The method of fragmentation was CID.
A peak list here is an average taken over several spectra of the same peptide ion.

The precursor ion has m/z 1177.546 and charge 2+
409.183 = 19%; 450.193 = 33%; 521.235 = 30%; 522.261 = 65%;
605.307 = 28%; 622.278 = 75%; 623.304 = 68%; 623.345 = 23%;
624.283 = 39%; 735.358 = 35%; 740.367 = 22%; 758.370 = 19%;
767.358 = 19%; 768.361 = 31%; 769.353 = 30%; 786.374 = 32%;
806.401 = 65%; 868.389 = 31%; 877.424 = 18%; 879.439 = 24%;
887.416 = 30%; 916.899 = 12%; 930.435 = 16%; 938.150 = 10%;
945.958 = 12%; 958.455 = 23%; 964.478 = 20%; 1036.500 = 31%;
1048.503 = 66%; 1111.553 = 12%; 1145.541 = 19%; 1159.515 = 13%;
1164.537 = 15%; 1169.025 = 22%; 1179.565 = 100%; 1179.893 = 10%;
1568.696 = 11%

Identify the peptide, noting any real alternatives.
{"GFGFITYTSSEEASAAITAMDGK": "99%"}

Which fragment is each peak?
{"450.193": "y4", "521.235": "y5", "622.278": "y6", "735.358": "y7", "806.401": "y8", "877.424": "y9", "964.478": "y10", "1164.537": "y12", "1568.696": "y16", "916.899": "y18^2", "409.183": "b4", "522.261": "b5", "623.304": "b6", "786.374": "b7", "887.416": "b8", "605.307": "b6-H2O", "768.361": "b7-H2O", "758.370": "a7", "1169.025": "precursor-NH3^2", "769.353": "b7-H2O+i"}

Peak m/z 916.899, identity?
m/z 916.899, ion y18^2, the last 18 residues (TYTSSEEASAAITAMDGK), charge 2+.

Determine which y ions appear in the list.
y4, y5, y6, y7, y8, y9, y10, y12, y16 and y18.

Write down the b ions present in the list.
b4, b5, b6, b7 and b8.